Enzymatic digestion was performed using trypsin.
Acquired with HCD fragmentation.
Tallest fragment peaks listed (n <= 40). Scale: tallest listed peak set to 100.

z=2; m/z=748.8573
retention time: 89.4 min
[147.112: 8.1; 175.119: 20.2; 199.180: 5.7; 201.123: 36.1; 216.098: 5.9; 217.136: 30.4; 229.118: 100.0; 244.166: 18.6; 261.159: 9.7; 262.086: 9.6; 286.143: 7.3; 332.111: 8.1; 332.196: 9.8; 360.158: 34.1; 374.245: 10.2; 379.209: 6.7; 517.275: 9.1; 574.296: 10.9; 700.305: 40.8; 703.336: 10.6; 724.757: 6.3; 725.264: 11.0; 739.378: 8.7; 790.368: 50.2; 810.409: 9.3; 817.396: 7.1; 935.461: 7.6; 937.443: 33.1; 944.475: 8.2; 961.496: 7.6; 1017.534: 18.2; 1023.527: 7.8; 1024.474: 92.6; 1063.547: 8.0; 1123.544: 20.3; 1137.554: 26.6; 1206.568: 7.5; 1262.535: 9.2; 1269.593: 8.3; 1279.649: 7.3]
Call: VEMISFSEGNAGGAK
Confidence in the match: medium, 70%
Lower-ranked matches: VEMLSFSEGNAGGAK (very low, 25%)
These differ only by I and L, which have the same mass.
Neutral mass: 1495.700 Da
Assigned peaks, taking the likeliest candidate:
[147.112: 8.1 = y1; 175.119: 20.2 = ?; 199.180: 5.7 = ?; 201.123: 36.1 = a2; 216.098: 5.9 = ?; 217.136: 30.4 = ?; 229.118: 100.0 = b2; 244.166: 18.6 = ?; 261.159: 9.7 = ?; 262.086: 9.6 = ?; 286.143: 7.3 = ?; 332.111: 8.1 = ?; 332.196: 9.8 = y4; 360.158: 34.1 = b3; 374.245: 10.2 = ?; 379.209: 6.7 = ?; 517.275: 9.1 = y6; 574.296: 10.9 = y7; 700.305: 40.8 = ?; 703.336: 10.6 = y8; 724.757: 6.3 = ?; 725.264: 11.0 = ?; 739.378: 8.7 = ?; 790.368: 50.2 = y9; 810.409: 9.3 = ?; 817.396: 7.1 = ?; 935.461: 7.6 = ?; 937.443: 33.1 = y10; 944.475: 8.2 = ?; 961.496: 7.6 = ?; 1017.534: 18.2 = ?; 1023.527: 7.8 = ?; 1024.474: 92.6 = y11; 1063.547: 8.0 = ?; 1123.544: 20.3 = ?; 1137.554: 26.6 = y12; 1206.568: 7.5 = ?; 1262.535: 9.2 = b13-NH3; 1269.593: 8.3 = ?; 1279.649: 7.3 = ?]